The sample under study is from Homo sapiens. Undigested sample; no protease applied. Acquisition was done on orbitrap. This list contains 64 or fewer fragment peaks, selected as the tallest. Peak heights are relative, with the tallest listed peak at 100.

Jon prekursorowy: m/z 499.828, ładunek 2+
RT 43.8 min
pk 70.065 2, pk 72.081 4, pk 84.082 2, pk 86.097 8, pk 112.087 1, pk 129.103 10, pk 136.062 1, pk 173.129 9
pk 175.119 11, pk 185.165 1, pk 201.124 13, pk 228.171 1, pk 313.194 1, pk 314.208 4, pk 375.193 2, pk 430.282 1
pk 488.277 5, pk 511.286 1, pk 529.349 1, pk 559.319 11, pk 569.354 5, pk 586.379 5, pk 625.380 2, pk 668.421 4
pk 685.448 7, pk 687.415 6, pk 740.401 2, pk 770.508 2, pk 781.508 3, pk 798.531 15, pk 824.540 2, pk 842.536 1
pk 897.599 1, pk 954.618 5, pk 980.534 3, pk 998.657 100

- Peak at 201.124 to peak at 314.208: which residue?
  The separation is 113.084, consistent with leucine or isoleucine (L/I) at residue mass 113.084.

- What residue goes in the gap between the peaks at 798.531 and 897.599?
  The spacing comes out at 99.068. That corresponds to valine (V), residue mass 99.068.

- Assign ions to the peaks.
  175.119 is y(1) +R, 586.379 is y(5), 685.448 is y(6) +V, 798.531 is y(7) +I, 897.599 is y(8) +V, 201.124 is b(2) +TV, 314.208 is b(3) +I, 824.540 is b(8), 569.354 is y(5)-NH3, 668.421 is y(6)-NH3, 781.508 is y(7)-NH3, 173.129 is a(2), 72.081 is imm V, 86.097 is imm L/I, 112.087 is imm R-NH3

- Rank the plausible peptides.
  TVIVGVVRR [secure, 99%]

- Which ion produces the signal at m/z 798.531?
  m/z 798.531 is labelled y(7), which refers to the last 7 residues (IVGVVRR), charge 1+.

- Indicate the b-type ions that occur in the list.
  b2, b3 and b8.

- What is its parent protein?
  High affinity cAMP-specific and IBMX-insensitive 3',5'-cyclic phosphodiesterase 8A (PDE8A, O60658), residues 156 to 164.

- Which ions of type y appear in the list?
  y1, y5, y6, y7 and y8.